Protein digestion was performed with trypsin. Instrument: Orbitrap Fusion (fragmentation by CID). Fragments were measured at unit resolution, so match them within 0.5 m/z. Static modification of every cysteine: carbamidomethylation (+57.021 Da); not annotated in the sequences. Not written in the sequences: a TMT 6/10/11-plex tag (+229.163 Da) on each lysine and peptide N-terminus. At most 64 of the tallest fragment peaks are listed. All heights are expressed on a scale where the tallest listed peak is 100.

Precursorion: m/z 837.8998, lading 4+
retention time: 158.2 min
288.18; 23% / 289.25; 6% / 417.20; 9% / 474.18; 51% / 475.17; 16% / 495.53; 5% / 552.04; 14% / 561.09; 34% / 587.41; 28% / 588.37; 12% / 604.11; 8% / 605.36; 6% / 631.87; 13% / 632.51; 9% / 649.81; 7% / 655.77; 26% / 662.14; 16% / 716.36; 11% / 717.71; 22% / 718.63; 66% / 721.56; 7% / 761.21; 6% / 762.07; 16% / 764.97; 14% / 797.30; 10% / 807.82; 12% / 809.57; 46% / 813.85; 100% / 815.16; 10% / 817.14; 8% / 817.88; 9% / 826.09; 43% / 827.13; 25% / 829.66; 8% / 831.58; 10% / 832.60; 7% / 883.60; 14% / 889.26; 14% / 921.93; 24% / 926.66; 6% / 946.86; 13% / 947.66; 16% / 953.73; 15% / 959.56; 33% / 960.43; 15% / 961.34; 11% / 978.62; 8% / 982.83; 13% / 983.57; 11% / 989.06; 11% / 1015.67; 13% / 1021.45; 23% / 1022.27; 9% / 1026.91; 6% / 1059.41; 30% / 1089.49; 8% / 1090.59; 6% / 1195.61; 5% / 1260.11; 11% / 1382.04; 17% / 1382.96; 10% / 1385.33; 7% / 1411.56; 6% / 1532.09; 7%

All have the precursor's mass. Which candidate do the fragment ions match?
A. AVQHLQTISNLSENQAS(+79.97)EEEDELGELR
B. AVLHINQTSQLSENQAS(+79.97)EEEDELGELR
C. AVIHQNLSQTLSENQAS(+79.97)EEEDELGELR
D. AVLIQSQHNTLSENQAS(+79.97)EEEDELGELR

Selected: A, AVQHLQTISNLSENQAS(+79.97)EEEDELGELR.

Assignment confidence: fairly confident
Annotated peaks:
813.85 → precursor-H3PO4++++
474.18 → y4
826.09 → b13++
561.09 → b8++
587.41 → y5
288.18 → y2
1382.04 → b22++
475.17 → y4 isotope
946.86 → b15++
982.83 → b16++
588.37 → y5 isotope
716.36 → y6
831.58 → y7
417.20 → y3
1089.49 → y9
817.14 → b13-H2O++
1385.33 → y11
1090.59 → y9 isotope
1411.56 → y24++